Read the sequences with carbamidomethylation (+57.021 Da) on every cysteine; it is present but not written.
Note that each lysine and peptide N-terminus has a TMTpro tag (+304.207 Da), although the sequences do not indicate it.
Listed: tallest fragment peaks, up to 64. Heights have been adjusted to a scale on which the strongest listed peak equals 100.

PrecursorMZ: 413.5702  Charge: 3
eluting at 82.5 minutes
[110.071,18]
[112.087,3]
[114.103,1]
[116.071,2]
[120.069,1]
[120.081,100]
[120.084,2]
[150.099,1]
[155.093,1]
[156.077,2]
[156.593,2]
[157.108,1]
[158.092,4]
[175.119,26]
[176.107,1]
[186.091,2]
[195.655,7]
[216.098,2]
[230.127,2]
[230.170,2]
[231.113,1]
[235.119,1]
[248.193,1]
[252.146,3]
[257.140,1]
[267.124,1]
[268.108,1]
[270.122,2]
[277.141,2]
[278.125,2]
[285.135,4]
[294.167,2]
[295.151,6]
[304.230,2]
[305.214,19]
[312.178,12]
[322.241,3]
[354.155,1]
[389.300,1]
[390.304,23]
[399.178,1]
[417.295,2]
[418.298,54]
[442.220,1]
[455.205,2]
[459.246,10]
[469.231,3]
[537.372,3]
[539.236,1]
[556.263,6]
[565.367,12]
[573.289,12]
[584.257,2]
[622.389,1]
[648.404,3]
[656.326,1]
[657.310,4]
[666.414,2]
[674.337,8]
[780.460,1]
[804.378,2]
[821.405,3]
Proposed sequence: IFTNFHR
Conf.: moderate
Alternative assignments: LFTNFHR (very weak)
Mass alone cannot separate the I and L versions.
Precursor neutral mass: 1237.689 Da
Fragment annotation under the best match: immonium H 110.071, immonium R-NH3 112.087, immonium F 120.081, y2^2+ 156.593, y1-H2O 157.108, y1-NH3 158.092, y1 175.119, int(TN) 216.098, y3^2+ 230.127, int(FH-CO) 257.140, int(FH) 285.135, y2-H2O 294.167, y2-NH3 295.151, tag ion 305.214, y2 312.178, a1 390.304, int(NFH) 399.178, b1 418.298, y3-NH3 442.220, y3 459.246, a2 537.372, y4-NH3 556.263, b2 565.367, y4 573.289, b3-H2O 648.404, y5-H2O 656.326, y5-NH3 657.310, b3 666.414, y5 674.337, b4 780.460, y6-NH3 804.378, y6 821.405

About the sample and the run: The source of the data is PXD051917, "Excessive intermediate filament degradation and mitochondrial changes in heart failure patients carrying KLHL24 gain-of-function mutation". Organism(s): Homo sapiens. Protease: trypsin. The measurements used Orbitrap Exploris 480 as the mass spectrometer and HCD for fragmentation.